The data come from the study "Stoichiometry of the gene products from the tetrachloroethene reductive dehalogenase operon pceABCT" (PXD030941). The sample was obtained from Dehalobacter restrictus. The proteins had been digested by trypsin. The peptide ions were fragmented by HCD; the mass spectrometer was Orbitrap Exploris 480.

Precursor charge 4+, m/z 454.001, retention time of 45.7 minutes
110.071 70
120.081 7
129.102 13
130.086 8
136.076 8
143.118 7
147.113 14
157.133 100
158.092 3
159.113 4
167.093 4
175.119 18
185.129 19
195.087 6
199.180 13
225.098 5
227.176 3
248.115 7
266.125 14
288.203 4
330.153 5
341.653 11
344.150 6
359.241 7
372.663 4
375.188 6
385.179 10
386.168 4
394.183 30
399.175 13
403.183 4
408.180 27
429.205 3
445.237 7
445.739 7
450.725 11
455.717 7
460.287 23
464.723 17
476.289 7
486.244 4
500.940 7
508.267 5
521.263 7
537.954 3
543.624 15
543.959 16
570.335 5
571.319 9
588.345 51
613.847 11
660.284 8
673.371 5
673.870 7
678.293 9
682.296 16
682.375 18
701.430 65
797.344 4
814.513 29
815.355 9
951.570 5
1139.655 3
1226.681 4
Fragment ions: 110.071 is Imm-H | 157.133 is a2 | 158.092 is y1-17 | 167.093 is internal GH-28 | 175.119 is y1 | 185.129 is b2 | 195.087 is internal GH | 199.180 is internal LL-28 | 225.098 is internal HS | 227.176 is internal LL | 266.125 is internal AGH | 288.203 is y2 | 359.241 is y3 | 403.183 is internal AGHH | 460.287 is y4 | 476.289 is y8^2 | 500.940 is y13^3 | 543.624 is y15^3 | 543.959 is y15^3 13C | 570.335 is y10^2 | 571.319 is y5-17 | 588.345 is y5 | 613.847 is y11^2 | 673.371 is y12-18^2 | 673.870 is y12-18^2 13C | 682.375 is y12^2 | 701.430 is y6 | 814.513 is y7 | 951.570 is y8 | 1139.655 is y10 | 1226.681 is y11
Sequences that fit:
  AIAGHHSSTHLLQTALR 99%
Formula: C78H129N27O23; Theoretical neutral mass: 1811.9755 Da; Bonds covered: 13 of 16; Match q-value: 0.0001; Protein match: Alanine--tRNA ligase (alaS, A0A857DI90); Taxon: Dehalobacter restrictus; Residues whose order the peaks leave open: A1-I2, A3-G4, S8-T9